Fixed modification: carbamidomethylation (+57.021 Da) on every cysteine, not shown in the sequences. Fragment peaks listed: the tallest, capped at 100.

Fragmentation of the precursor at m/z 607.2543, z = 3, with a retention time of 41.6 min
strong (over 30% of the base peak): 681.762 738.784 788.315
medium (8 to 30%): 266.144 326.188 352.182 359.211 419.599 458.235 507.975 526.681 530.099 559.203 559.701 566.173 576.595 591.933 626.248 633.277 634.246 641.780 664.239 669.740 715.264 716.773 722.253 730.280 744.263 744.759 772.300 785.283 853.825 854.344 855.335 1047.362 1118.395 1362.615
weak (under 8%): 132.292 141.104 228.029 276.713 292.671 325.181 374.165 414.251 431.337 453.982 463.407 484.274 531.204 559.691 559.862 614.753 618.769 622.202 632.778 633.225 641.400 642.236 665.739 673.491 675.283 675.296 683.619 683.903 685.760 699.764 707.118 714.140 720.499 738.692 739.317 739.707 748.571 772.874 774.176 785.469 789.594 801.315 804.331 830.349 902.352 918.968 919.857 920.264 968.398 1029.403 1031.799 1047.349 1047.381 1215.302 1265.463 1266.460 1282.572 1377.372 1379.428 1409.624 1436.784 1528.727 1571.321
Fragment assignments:
- y4, 675.283
- y5, 804.331
- y6, 1047.362
- y7, 1118.395
- y7++, 559.701
- y8, 1265.463
- y8++, 633.225
- y9++, 681.762
- y10++, 738.784
- y11++, 788.315
- y12++, 853.825
- b4, 458.235
- y10-NH3++, 730.280
- b3-H2O, 326.188
- y8 iso1, 1266.460
Top candidate: LMVNPFAY(+79.97)EEY(+79.97)RK
Confidence in the match: near certain
Alternatives: -
Modifications: phosphorylation on Y8 and phosphorylation on Y11 | Molecular formula: C77H116N18O27P2S | Precursor mass error: -2.3 ppm | Bonds covered: 9 of 12 | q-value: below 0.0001 | Protein's organism: Homo sapiens | Precursor neutral mass: 1818.741 Da | Residues whose order the peaks leave open: E10-K13

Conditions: This one is from Homo sapiens. Sample conditions: strain: HEK293T; material: cell lysate; extract: TiO2 phosphopeptide enrichment. Peptides were generated by digestion with trypsin.